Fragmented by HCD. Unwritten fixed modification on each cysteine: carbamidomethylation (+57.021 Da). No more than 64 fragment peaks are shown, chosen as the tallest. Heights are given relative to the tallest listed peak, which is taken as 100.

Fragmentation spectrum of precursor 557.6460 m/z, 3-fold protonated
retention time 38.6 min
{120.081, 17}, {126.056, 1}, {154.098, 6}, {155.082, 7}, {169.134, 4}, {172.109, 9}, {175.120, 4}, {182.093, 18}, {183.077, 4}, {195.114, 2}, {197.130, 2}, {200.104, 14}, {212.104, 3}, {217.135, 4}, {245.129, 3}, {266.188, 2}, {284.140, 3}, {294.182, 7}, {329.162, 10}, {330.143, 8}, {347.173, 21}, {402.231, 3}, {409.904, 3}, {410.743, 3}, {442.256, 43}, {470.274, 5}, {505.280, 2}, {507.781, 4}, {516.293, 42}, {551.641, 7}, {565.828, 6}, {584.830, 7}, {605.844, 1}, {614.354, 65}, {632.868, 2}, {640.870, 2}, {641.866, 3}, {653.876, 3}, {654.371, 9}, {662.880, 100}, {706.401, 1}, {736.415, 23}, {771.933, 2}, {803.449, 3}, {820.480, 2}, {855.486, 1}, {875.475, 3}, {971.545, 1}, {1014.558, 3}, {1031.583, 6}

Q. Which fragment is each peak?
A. 662.88 -> y12++, 614.35 -> y11++, 442.26 -> y12+++, 516.29 -> y9++, 736.42 -> y13++, 347.17 -> b3, 182.09 -> b2-H2O, 120.08 -> immonium F, 200.10 -> b2, 329.16 -> b3-H2O, 654.37 -> y12-NH3++, 172.11 -> a2, 330.14 -> b3-NH3, 294.18 -> internal-PPV, 551.64 -> precursor-H2O+++, 1031.58 -> y9, 565.83 -> y10++, 470.27 -> y4, 217.14 -> internal-FP-CO, 169.13 -> internal-PV-CO, 175.12 -> y1, 183.08 -> b2-NH3, 507.78 -> y9-NH3++, 1014.56 -> y9-NH3, 803.45 -> y7-NH3, 402.23 -> y7-NH3++, 410.74 -> y7++, 245.13 -> internal-FP, 212.10 -> internal-PN, 653.88 -> y12-H2O++, 197.13 -> internal-PV, 195.11 -> internal-PP, 820.48 -> y7, 771.93 -> y14++, 505.28 -> internal-PPVPN, 605.84 -> y11-NH3++, 706.40 -> y6-NH3

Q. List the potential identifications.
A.
#1 QAFPPVPNPPRPPTR, confident